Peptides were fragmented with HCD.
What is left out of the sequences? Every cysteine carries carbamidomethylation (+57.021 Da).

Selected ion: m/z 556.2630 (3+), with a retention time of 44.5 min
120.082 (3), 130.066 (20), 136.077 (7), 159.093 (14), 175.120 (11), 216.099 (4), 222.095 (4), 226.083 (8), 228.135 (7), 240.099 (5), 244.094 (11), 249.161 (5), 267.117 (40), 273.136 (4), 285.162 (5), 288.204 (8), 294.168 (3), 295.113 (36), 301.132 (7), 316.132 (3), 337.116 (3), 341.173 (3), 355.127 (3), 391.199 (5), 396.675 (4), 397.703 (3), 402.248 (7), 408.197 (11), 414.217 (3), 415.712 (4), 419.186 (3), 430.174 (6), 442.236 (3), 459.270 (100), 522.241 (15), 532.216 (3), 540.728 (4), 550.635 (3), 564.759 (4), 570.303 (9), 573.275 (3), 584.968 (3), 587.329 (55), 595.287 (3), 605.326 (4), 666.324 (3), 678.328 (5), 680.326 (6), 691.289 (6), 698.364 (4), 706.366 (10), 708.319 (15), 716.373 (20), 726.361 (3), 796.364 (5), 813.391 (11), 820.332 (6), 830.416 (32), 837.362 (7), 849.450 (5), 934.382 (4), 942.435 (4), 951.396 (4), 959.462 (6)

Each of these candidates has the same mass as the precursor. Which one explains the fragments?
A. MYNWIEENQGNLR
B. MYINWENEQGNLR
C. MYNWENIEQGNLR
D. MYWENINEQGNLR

Answer: B, MYINWENEQGNLR.

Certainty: 99%
Interpreted peaks: 459.270 (y4) | 587.329 (y5) | 267.117 (a2) | 295.113 (b2) | 830.416 (y7) | 716.373 (y6) | 708.319 (b5) | 522.241 (b4) | 159.093 (Imm-W) | 408.197 (b3) | 813.391 (y7-17) | 244.094 (internal-EN) | 175.120 (y1) | 570.303 (y5-17) | 226.083 (internal-EN-18) | 288.204 (y2) | 402.248 (y3) | 837.362 (b6) | 136.077 (Imm-Y) | 301.132 (internal-NW) | 228.135 (internal-IN) | 430.174 (internal-NWE) | 820.332 (b6-17) | 691.289 (b5-17) | 959.462 (y8) | 680.326 (a5) | 391.199 (internal-YIN) | 678.328 (y11-17^2+) | 698.364 (y6-18) | 415.712 (y7^2+) | 273.136 (internal-NW-28) | 564.759 (y9-17^2+) | 934.382 (b7-17) | 942.435 (y8-17) | 216.099 (internal-EN-28) | 316.132 (internal-WE) | 294.168 (y5^2+) | 414.217 (internal-INW) | 573.275 (y9^2+)